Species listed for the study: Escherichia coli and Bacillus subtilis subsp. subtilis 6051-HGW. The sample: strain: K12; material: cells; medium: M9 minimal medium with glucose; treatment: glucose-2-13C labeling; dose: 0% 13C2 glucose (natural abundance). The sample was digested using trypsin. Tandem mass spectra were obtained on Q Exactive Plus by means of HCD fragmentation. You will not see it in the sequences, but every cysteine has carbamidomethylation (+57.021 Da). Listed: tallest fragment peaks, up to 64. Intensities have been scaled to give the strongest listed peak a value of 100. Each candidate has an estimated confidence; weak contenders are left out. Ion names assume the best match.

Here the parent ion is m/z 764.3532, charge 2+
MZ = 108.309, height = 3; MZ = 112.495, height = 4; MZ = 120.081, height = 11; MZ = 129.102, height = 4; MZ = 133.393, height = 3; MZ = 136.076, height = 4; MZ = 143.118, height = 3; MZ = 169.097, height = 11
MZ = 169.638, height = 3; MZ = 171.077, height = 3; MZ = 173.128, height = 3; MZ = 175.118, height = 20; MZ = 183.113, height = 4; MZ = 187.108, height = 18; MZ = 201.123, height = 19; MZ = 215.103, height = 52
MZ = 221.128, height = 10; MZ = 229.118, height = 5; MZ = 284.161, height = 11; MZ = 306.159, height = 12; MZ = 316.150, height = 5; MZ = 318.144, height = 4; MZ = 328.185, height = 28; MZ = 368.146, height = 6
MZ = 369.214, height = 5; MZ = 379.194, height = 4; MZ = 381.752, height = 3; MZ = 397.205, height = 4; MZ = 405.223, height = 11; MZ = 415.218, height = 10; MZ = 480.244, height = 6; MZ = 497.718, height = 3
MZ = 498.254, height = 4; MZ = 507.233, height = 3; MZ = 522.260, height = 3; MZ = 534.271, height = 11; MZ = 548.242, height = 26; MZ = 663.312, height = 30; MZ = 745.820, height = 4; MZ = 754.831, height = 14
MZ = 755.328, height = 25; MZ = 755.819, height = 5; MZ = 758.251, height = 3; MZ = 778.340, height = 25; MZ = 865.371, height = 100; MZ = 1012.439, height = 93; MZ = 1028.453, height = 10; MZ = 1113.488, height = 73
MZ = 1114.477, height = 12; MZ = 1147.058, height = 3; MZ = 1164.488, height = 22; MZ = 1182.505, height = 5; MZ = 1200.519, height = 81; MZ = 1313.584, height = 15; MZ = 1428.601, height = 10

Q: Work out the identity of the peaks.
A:
ion	m/z
y1	175.118
y2	306.159
y3	405.223
y4	534.271
y5	663.312
y6	778.340
y7	865.371
y8	1012.439
y9	1113.488
y10	1200.519
b2	215.103
b3	328.185
b4	415.218
y8-H2O++	497.718
y9-H2O++	548.242
y10-H2O	1182.505
b4-H2O	397.205
b5-H2O	498.254
a2	187.108
int(LS-CO)	173.128
int(LS-H2O)	183.113
int(LS)	201.123
int(DL)	229.118
int(DLS)	316.150
F immonium	120.081

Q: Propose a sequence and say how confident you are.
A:
1) VDLSTFSDEEVMR (almost certain)

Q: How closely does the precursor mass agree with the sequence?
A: The m/z calculates to 764.3534, so the error is -0.3 ppm.

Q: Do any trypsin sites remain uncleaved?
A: None present.

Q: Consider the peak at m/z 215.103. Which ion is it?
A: The ion at m/z 215.103 is b2, corresponding to the first 2 residues (VD), charge 1+.